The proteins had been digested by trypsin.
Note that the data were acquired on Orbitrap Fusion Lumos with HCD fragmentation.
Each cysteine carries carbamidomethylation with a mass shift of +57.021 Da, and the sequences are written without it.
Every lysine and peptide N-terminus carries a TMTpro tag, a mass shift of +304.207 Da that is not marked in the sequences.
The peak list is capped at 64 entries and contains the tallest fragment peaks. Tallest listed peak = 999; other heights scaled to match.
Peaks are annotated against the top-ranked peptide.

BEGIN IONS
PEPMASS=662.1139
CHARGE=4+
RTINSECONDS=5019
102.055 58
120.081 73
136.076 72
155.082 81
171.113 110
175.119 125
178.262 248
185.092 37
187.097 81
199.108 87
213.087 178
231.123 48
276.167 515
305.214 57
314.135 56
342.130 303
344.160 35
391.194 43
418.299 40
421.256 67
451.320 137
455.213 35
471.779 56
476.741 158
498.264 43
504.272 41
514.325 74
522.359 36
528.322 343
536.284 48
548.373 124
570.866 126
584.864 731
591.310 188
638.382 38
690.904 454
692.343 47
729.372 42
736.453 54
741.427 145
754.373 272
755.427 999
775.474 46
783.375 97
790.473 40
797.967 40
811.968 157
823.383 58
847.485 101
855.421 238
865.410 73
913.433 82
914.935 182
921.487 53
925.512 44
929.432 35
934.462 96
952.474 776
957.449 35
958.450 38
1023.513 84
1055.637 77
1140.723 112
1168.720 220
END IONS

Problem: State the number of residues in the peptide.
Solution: The peptide has 21 residues.

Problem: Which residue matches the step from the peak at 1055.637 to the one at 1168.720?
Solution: The residue mass of leucine or isoleucine (L/I) is 113.084, which matches the gap of 113.083.

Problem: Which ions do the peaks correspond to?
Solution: y1 (175.119); y2 (276.167); y3 (391.194); y5 (591.310); y6 (754.373); y7 (855.421); y8 (952.474); y8^2 (476.741); y9 (1023.513); b6^2 (471.779); b7 (1055.637); b7^2 (528.322); b8 (1168.720); b8^2 (584.864); b10^2 (690.904); b11^2 (755.427); b12^2 (811.968); b13^2 (847.485); y3-H2O^2 (187.097); y8-H2O (934.462); a8 (1140.723); int. PT-CO (171.113); int. PD-CO (185.092); int. PT (199.108); int. PD (213.087); int. PDE (342.130); int. IPDE (455.213); Imm-E (102.055); Imm-Y (136.076); whole tag (305.214)

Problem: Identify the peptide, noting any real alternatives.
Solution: GRPVPMLIPDELAPTYSLDTR
Confidence in the match: secure, 99%

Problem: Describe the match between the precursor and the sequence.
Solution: Error +1.7 ppm vs. calculated m/z 662.1128.